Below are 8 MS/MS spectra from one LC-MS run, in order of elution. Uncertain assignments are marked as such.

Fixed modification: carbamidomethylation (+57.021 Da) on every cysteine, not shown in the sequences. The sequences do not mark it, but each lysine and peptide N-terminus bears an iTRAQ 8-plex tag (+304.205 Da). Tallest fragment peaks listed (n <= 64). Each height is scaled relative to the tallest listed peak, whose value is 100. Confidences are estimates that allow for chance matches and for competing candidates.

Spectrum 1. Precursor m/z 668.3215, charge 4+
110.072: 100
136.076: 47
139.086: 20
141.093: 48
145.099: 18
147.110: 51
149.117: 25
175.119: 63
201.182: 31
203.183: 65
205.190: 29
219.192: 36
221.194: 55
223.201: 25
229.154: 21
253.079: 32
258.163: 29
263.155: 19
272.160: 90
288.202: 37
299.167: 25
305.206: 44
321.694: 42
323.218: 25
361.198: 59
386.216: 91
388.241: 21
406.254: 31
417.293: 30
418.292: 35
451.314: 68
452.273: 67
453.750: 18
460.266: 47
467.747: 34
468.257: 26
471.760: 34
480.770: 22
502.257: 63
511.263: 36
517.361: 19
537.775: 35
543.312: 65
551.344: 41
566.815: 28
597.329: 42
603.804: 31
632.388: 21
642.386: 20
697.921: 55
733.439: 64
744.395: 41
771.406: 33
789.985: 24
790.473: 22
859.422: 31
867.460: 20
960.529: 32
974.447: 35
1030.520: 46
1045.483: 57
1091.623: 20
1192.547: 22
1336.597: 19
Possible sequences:
#1 THVEYSANQGSFADDFHVWR [confident, 99%]
Ion assignments:
110.072: 100 <immonium H>
136.076: 47 <immonium Y>
139.086: 20 <none>
141.093: 48 <none>
145.099: 18 <none>
147.110: 51 <none>
149.117: 25 <none>
175.119: 63 <y1>
201.182: 31 <none>
203.183: 65 <none>
205.190: 29 <none>
219.192: 36 <none>
221.194: 55 <none>
223.201: 25 <none>
229.154: 21 <none>
253.079: 32 <none>
258.163: 29 <none>
263.155: 19 <b2-H2O++>
272.160: 90 <b2++>
288.202: 37 <none>
299.167: 25 <y4++>
305.206: 44 <none>
321.694: 42 <b3++>
323.218: 25 <none>
361.198: 59 <y2>
386.216: 91 <b4++>
388.241: 21 <none>
406.254: 31 <b1>
417.293: 30 <none>
418.292: 35 <none>
451.314: 68 <none>
452.273: 67 <none>
453.750: 18 <none>
460.266: 47 <y3>
467.747: 34 <b5++>
468.257: 26 <none>
471.760: 34 <none>
480.770: 22 <none>
502.257: 63 <b6-H2O++>
511.263: 36 <b6++>
517.361: 19 <none>
537.775: 35 <b7-H2O++>
543.312: 65 <b2>
551.344: 41 <none>
566.815: 28 <none>
597.329: 42 <y4>
603.804: 31 <b8++>
632.388: 21 <none>
642.386: 20 <b3>
697.921: 55 <none>
733.439: 64 <none>
744.395: 41 <y5>
771.406: 33 <none>
789.985: 24 <none>
790.473: 22 <none>
859.422: 31 <y6>
867.460: 20 <none>
960.529: 32 <none>
974.447: 35 <y7>
1030.520: 46 <none>
1045.483: 57 <y8>
1091.623: 20 <none>
1192.547: 22 <y9>
1336.597: 19 <y11>

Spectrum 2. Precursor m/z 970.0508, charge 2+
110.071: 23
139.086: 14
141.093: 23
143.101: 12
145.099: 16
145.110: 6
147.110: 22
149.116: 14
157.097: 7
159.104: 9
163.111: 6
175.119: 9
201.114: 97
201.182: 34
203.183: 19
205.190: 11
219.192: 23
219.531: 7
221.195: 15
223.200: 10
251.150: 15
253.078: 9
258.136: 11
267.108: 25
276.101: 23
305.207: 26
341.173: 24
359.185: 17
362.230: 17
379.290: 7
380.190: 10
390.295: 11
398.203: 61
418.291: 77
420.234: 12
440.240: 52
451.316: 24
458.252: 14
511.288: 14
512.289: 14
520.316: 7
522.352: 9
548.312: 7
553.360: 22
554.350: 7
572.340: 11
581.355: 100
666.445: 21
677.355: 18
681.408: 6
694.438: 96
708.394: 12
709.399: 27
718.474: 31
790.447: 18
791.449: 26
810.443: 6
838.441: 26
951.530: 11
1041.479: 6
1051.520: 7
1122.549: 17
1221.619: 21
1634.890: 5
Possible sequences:
#1 GWEITCAVPVAK [tentative, 55%]
#2 GWELTCAVPVAK [doubtful, 30%]
I/L variants: identical fragment masses.
Ion assignments (top candidate):
110.071: 23 <none>
139.086: 14 <none>
141.093: 23 <none>
143.101: 12 <none>
145.099: 16 <none>
145.110: 6 <none>
147.110: 22 <none>
149.116: 14 <none>
157.097: 7 <none>
159.104: 9 <none>
163.111: 6 <none>
175.119: 9 <none>
201.114: 97 <none>
201.182: 34 <none>
203.183: 19 <none>
205.190: 11 <none>
219.192: 23 <none>
219.531: 7 <none>
221.195: 15 <none>
223.200: 10 <none>
251.150: 15 <none>
253.078: 9 <none>
258.136: 11 <none>
267.108: 25 <none>
276.101: 23 <none>
305.207: 26 <none>
341.173: 24 <none>
359.185: 17 <none>
362.230: 17 <b1>
379.290: 7 <none>
380.190: 10 <none>
390.295: 11 <none>
398.203: 61 <none>
418.291: 77 <none>
420.234: 12 <none>
440.240: 52 <none>
451.316: 24 <y1>
458.252: 14 <none>
511.288: 14 <none>
512.289: 14 <none>
520.316: 7 <a2>
522.352: 9 <y2>
548.312: 7 <b2>
553.360: 22 <none>
554.350: 7 <none>
572.340: 11 <none>
581.355: 100 <none>
666.445: 21 <none>
677.355: 18 <b3>
681.408: 6 <none>
694.438: 96 <none>
708.394: 12 <none>
709.399: 27 <none>
718.474: 31 <y4>
790.447: 18 <b4>
791.449: 26 <none>
810.443: 6 <none>
838.441: 26 <none>
951.530: 11 <none>
1041.479: 6 <none>
1051.520: 7 <b6>
1122.549: 17 <b7>
1221.619: 21 <b8>
1634.890: 5 <none>

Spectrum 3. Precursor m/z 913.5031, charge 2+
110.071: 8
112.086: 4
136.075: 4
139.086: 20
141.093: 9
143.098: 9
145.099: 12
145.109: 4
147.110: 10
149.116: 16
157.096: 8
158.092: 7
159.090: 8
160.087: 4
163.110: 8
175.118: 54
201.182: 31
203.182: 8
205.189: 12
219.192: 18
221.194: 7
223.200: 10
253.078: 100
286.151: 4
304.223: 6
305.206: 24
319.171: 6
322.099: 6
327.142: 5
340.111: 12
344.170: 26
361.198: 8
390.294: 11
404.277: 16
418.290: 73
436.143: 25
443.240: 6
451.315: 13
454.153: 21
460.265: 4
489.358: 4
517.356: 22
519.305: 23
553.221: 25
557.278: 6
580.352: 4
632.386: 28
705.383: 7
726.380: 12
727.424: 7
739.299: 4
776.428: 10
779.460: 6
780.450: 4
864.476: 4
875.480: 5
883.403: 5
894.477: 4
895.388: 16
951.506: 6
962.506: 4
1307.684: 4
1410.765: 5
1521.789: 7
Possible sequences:
#1 VDWAVSHFEK [fairly confident, 90%]
Ion assignments:
110.071: 8 <immonium H>
112.086: 4 <none>
136.075: 4 <none>
139.086: 20 <none>
141.093: 9 <none>
143.098: 9 <none>
145.099: 12 <none>
145.109: 4 <none>
147.110: 10 <none>
149.116: 16 <none>
157.096: 8 <none>
158.092: 7 <none>
159.090: 8 <immonium W>
160.087: 4 <none>
163.110: 8 <none>
175.118: 54 <none>
201.182: 31 <none>
203.182: 8 <none>
205.189: 12 <none>
219.192: 18 <none>
221.194: 7 <none>
223.200: 10 <none>
253.078: 100 <none>
286.151: 4 <none>
304.223: 6 <none>
305.206: 24 <none>
319.171: 6 <none>
322.099: 6 <none>
327.142: 5 <none>
340.111: 12 <none>
344.170: 26 <none>
361.198: 8 <none>
390.294: 11 <none>
404.277: 16 <b1>
418.290: 73 <none>
436.143: 25 <none>
443.240: 6 <none>
451.315: 13 <y1>
454.153: 21 <none>
460.265: 4 <none>
489.358: 4 <none>
517.356: 22 <none>
519.305: 23 <b2>
553.221: 25 <none>
557.278: 6 <none>
580.352: 4 <y2>
632.386: 28 <none>
705.383: 7 <b3>
726.380: 12 <none>
727.424: 7 <y3>
739.299: 4 <none>
776.428: 10 <b4>
779.460: 6 <none>
780.450: 4 <none>
864.476: 4 <y4>
875.480: 5 <b5>
883.403: 5 <none>
894.477: 4 <none>
895.388: 16 <none>
951.506: 6 <y5>
962.506: 4 <b6>
1307.684: 4 <y8>
1410.765: 5 <none>
1521.789: 7 <none>

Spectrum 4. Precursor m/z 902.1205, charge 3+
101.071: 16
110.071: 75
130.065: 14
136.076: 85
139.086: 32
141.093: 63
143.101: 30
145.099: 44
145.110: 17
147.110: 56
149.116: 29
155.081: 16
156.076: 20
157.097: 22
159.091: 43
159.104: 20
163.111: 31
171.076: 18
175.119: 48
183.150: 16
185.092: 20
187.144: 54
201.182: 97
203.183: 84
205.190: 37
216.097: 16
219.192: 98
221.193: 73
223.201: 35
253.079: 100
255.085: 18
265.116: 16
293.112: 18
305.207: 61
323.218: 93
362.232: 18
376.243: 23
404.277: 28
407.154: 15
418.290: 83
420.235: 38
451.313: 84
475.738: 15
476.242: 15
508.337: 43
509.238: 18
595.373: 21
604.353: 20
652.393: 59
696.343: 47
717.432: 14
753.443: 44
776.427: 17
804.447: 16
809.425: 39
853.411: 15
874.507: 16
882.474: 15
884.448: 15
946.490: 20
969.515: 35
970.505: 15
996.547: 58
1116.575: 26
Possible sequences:
#1 TIGVSDDSFNTFFSETGSGK [fairly confident, 90%]
Ion assignments:
101.071: 16 <none>
110.071: 75 <none>
130.065: 14 <none>
136.076: 85 <none>
139.086: 32 <none>
141.093: 63 <none>
143.101: 30 <none>
145.099: 44 <none>
145.110: 17 <none>
147.110: 56 <none>
149.116: 29 <none>
155.081: 16 <none>
156.076: 20 <none>
157.097: 22 <none>
159.091: 43 <none>
159.104: 20 <none>
163.111: 31 <none>
171.076: 18 <none>
175.119: 48 <none>
183.150: 16 <none>
185.092: 20 <none>
187.144: 54 <none>
201.182: 97 <none>
203.183: 84 <none>
205.190: 37 <none>
216.097: 16 <none>
219.192: 98 <none>
221.193: 73 <none>
223.201: 35 <none>
253.079: 100 <none>
255.085: 18 <none>
265.116: 16 <none>
293.112: 18 <none>
305.207: 61 <none>
323.218: 93 <none>
362.232: 18 <none>
376.243: 23 <none>
404.277: 28 <none>
407.154: 15 <none>
418.290: 83 <none>
420.235: 38 <none>
451.313: 84 <y1>
475.738: 15 <none>
476.242: 15 <none>
508.337: 43 <y2>
509.238: 18 <none>
595.373: 21 <y3>
604.353: 20 <none>
652.393: 59 <y4>
696.343: 47 <none>
717.432: 14 <none>
753.443: 44 <y5>
776.427: 17 <none>
804.447: 16 <none>
809.425: 39 <none>
853.411: 15 <none>
874.507: 16 <none>
882.474: 15 <y6>
884.448: 15 <none>
946.490: 20 <none>
969.515: 35 <y7>
970.505: 15 <none>
996.547: 58 <none>
1116.575: 26 <y8>

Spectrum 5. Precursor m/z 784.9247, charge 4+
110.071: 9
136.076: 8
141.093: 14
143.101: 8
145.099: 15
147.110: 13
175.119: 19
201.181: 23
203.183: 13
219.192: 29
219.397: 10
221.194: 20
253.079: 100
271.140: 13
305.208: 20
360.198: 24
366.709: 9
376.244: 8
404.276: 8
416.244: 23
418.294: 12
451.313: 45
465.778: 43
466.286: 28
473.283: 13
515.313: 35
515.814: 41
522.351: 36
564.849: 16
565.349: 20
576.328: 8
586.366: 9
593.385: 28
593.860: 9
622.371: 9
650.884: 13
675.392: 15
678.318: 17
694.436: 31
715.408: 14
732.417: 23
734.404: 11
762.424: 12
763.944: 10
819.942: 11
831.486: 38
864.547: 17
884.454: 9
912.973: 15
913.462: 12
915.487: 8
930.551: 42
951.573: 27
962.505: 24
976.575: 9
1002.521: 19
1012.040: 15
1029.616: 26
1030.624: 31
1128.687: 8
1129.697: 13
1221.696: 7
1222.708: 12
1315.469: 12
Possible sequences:
#1 SNVEIDKENEGVVISEAELLGQR [fairly confident, 90%]
Ion assignments:
110.071: 9 <none>
136.076: 8 <none>
141.093: 14 <none>
143.101: 8 <none>
145.099: 15 <none>
147.110: 13 <none>
175.119: 19 <y1>
201.181: 23 <none>
203.183: 13 <none>
219.192: 29 <none>
219.397: 10 <none>
221.194: 20 <none>
253.079: 100 <none>
271.140: 13 <none>
305.208: 20 <none>
360.198: 24 <y3>
366.709: 9 <none>
376.244: 8 <none>
404.276: 8 <none>
416.244: 23 <none>
418.294: 12 <none>
451.313: 45 <none>
465.778: 43 <none>
466.286: 28 <none>
473.283: 13 <y4>
515.313: 35 <none>
515.814: 41 <none>
522.351: 36 <none>
564.849: 16 <none>
565.349: 20 <none>
576.328: 8 <none>
586.366: 9 <y5>
593.385: 28 <none>
593.860: 9 <none>
622.371: 9 <none>
650.884: 13 <none>
675.392: 15 <none>
678.318: 17 <none>
694.436: 31 <none>
715.408: 14 <y6>
732.417: 23 <none>
734.404: 11 <b4>
762.424: 12 <b8++>
763.944: 10 <none>
819.942: 11 <none>
831.486: 38 <none>
864.547: 17 <none>
884.454: 9 <none>
912.973: 15 <none>
913.462: 12 <none>
915.487: 8 <y8>
930.551: 42 <none>
951.573: 27 <none>
962.505: 24 <b6>
976.575: 9 <none>
1002.521: 19 <y9>
1012.040: 15 <none>
1029.616: 26 <none>
1030.624: 31 <none>
1128.687: 8 <none>
1129.697: 13 <none>
1221.696: 7 <none>
1222.708: 12 <none>
1315.469: 12 <none>

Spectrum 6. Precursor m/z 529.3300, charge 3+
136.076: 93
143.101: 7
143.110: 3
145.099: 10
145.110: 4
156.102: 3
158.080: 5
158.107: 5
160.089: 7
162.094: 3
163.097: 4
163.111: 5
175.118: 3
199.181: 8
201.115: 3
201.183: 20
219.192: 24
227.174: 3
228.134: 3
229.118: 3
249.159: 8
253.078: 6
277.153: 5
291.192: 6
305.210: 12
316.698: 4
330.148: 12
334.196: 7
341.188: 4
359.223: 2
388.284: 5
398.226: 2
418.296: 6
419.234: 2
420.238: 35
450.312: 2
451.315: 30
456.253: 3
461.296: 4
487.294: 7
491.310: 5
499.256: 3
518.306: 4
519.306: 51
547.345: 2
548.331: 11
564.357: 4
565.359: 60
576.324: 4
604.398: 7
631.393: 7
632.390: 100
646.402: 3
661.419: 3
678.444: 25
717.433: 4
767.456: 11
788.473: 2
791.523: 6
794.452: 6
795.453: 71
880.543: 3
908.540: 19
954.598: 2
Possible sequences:
#1 DVLYLLNK [confident, 99%]
Ion assignments:
136.076: 93 <immonium Y>
143.101: 7 <none>
143.110: 3 <none>
145.099: 10 <none>
145.110: 4 <none>
156.102: 3 <none>
158.080: 5 <none>
158.107: 5 <none>
160.089: 7 <none>
162.094: 3 <none>
163.097: 4 <none>
163.111: 5 <none>
175.118: 3 <none>
199.181: 8 <int. LL-CO>
201.115: 3 <none>
201.183: 20 <none>
219.192: 24 <none>
227.174: 3 <int. LL>
228.134: 3 <int. LN>
229.118: 3 <none>
249.159: 8 <int. LY-CO>
253.078: 6 <none>
277.153: 5 <int. LY>
291.192: 6 <none>
305.210: 12 <tag ion>
316.698: 4 <none>
330.148: 12 <none>
334.196: 7 <none>
341.188: 4 <none>
359.223: 2 <none>
388.284: 5 <none>
398.226: 2 <none>
418.296: 6 <none>
419.234: 2 <none>
420.238: 35 <b1>
450.312: 2 <none>
451.315: 30 <y1>
456.253: 3 <none>
461.296: 4 <none>
487.294: 7 <none>
491.310: 5 <a2>
499.256: 3 <none>
518.306: 4 <none>
519.306: 51 <b2>
547.345: 2 <y2-H2O>
548.331: 11 <y2-NH3>
564.357: 4 <none>
565.359: 60 <y2>
576.324: 4 <none>
604.398: 7 <a3>
631.393: 7 <none>
632.390: 100 <b3>
646.402: 3 <none>
661.419: 3 <y3-NH3>
678.444: 25 <y3>
717.433: 4 <none>
767.456: 11 <a4>
788.473: 2 <none>
791.523: 6 <y4>
794.452: 6 <none>
795.453: 71 <b4>
880.543: 3 <a5>
908.540: 19 <b5>
954.598: 2 <y5>

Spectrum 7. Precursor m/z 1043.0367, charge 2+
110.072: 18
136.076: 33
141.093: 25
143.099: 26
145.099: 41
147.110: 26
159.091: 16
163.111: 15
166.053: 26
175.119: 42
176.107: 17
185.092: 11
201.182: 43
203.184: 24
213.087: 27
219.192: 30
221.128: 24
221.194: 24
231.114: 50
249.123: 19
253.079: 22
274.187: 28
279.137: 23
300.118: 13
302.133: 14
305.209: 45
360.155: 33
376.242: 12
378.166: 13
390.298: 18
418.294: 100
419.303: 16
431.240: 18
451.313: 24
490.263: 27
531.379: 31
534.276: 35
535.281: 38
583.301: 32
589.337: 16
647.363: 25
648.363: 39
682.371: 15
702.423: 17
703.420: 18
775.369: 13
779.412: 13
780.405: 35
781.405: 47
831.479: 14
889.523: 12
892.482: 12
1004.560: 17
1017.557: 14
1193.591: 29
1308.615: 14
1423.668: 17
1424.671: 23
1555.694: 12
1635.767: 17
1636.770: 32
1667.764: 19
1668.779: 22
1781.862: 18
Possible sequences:
#1 ILMDDGFTLSQEAGAGR [confident, 99%]
Ion assignments:
110.072: 18 <none>
136.076: 33 <none>
141.093: 25 <none>
143.099: 26 <none>
145.099: 41 <none>
147.110: 26 <none>
159.091: 16 <none>
163.111: 15 <none>
166.053: 26 <none>
175.119: 42 <y1>
176.107: 17 <none>
185.092: 11 <none>
201.182: 43 <none>
203.184: 24 <none>
213.087: 27 <none>
219.192: 30 <none>
221.128: 24 <none>
221.194: 24 <none>
231.114: 50 <none>
249.123: 19 <none>
253.079: 22 <none>
274.187: 28 <none>
279.137: 23 <none>
300.118: 13 <none>
302.133: 14 <none>
305.209: 45 <none>
360.155: 33 <none>
376.242: 12 <none>
378.166: 13 <none>
390.298: 18 <a1>
418.294: 100 <b1>
419.303: 16 <none>
431.240: 18 <y5>
451.313: 24 <none>
490.263: 27 <none>
531.379: 31 <b2>
534.276: 35 <none>
535.281: 38 <none>
583.301: 32 <none>
589.337: 16 <none>
647.363: 25 <none>
648.363: 39 <none>
682.371: 15 <none>
702.423: 17 <none>
703.420: 18 <none>
775.369: 13 <y8>
779.412: 13 <none>
780.405: 35 <none>
781.405: 47 <none>
831.479: 14 <none>
889.523: 12 <none>
892.482: 12 <b5>
1004.560: 17 <none>
1017.557: 14 <none>
1193.591: 29 <y12>
1308.615: 14 <y13>
1423.668: 17 <y14>
1424.671: 23 <y14 isotope>
1555.694: 12 <none>
1635.767: 17 <none>
1636.770: 32 <none>
1667.764: 19 <y16>
1668.779: 22 <y16 isotope>
1781.862: 18 <none>

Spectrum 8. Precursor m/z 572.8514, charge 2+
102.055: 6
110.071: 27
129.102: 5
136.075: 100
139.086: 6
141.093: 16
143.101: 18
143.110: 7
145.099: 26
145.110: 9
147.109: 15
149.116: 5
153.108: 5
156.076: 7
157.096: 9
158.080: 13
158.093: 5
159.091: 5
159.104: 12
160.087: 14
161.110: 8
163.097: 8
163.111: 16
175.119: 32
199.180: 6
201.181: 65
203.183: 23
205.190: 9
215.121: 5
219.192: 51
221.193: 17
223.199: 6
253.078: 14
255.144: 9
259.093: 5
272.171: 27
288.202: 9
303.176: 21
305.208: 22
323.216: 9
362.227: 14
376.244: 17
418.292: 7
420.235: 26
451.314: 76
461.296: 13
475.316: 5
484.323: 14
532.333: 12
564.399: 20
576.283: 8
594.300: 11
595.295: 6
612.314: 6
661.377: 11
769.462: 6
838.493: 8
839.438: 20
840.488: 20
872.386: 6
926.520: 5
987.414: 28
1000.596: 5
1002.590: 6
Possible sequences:
#1 AVADVIPR [fairly confident, 90%]
Ion assignments:
102.055: 6 <none>
110.071: 27 <none>
129.102: 5 <none>
136.075: 100 <none>
139.086: 6 <none>
141.093: 16 <none>
143.101: 18 <none>
143.110: 7 <none>
145.099: 26 <none>
145.110: 9 <none>
147.109: 15 <none>
149.116: 5 <none>
153.108: 5 <none>
156.076: 7 <none>
157.096: 9 <none>
158.080: 13 <none>
158.093: 5 <y1-NH3>
159.091: 5 <none>
159.104: 12 <none>
160.087: 14 <none>
161.110: 8 <none>
163.097: 8 <none>
163.111: 16 <none>
175.119: 32 <y1>
199.180: 6 <none>
201.181: 65 <none>
203.183: 23 <none>
205.190: 9 <none>
215.121: 5 <none>
219.192: 51 <none>
221.193: 17 <none>
223.199: 6 <none>
253.078: 14 <none>
255.144: 9 <y2-NH3>
259.093: 5 <none>
272.171: 27 <y2>
288.202: 9 <none>
303.176: 21 <none>
305.208: 22 <none>
323.216: 9 <none>
362.227: 14 <none>
376.244: 17 <b1>
418.292: 7 <none>
420.235: 26 <none>
451.314: 76 <none>
461.296: 13 <none>
475.316: 5 <b2>
484.323: 14 <y4>
532.333: 12 <none>
564.399: 20 <none>
576.283: 8 <none>
594.300: 11 <none>
595.295: 6 <none>
612.314: 6 <none>
661.377: 11 <b4>
769.462: 6 <y7>
838.493: 8 <none>
839.438: 20 <none>
840.488: 20 <none>
872.386: 6 <none>
926.520: 5 <none>
987.414: 28 <none>
1000.596: 5 <none>
1002.590: 6 <none>

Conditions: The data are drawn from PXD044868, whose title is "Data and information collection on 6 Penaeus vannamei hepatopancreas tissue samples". The sample was obtained from Penaeus vannamei. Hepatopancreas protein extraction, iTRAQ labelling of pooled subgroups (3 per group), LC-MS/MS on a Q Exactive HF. Recorded for this sample: material: hepatopancreas; treatment: white spot syndrome virus infection; time: 12 h post infection. Peptides were generated by digestion with trypsin. Measured on Q Exactive HF.